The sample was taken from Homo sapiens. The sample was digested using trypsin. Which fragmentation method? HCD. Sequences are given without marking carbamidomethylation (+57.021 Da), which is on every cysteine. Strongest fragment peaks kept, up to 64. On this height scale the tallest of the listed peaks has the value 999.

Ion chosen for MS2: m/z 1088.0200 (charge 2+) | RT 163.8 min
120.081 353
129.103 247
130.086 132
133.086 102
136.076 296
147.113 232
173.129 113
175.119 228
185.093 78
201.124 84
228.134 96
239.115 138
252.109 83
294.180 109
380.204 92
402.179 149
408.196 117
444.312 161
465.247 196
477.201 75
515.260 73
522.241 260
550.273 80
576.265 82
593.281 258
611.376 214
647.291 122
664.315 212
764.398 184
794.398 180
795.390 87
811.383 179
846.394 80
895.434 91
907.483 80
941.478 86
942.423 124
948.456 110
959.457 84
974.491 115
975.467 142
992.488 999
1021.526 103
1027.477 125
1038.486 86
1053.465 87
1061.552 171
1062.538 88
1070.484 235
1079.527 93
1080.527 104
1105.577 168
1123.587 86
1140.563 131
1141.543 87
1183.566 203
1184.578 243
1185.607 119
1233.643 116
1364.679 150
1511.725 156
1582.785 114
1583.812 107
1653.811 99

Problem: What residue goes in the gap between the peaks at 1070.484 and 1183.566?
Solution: The match is leucine or isoleucine (L/I): gap 113.082, residue mass 113.084.

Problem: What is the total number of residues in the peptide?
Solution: It contains 19 residues.

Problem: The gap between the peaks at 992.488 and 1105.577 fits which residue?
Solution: Gap 113.089: leucine or isoleucine (L/I), residue mass 113.084.

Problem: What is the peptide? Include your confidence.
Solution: {"[Carbamyl]-LNHNAAFMQIPMGLEGNFK": "90%"}

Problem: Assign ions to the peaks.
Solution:
147.11	y1
294.18	y2
465.25	y4
764.40	y7
895.43	y8
992.49	y9
1105.58	y10
1233.64	y11
1364.68	y12
1511.73	y13
1582.79	y14
1653.81	y15
408.20	b3
522.24	b4
593.28	b5
664.32	b6
811.38	b7
942.42	b8
1070.48	b9
1183.57	b10
130.09	y1-NH3
974.49	y9-H2O
975.47	y9-NH3
647.29	b6-NH3
1053.47	b9-NH3
129.10	a1
380.20	a3
1079.53	precursor-NH3^2+
252.11	int(NH)
120.08	F immonium
1184.58	b10 13C

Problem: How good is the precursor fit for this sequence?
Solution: The expected m/z is 1088.0273, making the error -6.7 ppm.

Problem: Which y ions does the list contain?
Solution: y1, y2, y4, y7, y8, y9, y10, y11, y12, y13, y14 and y15.

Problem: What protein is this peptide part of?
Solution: Elongation factor G, mitochondrial (GFM1, Q96RP9), residues 194 to 212.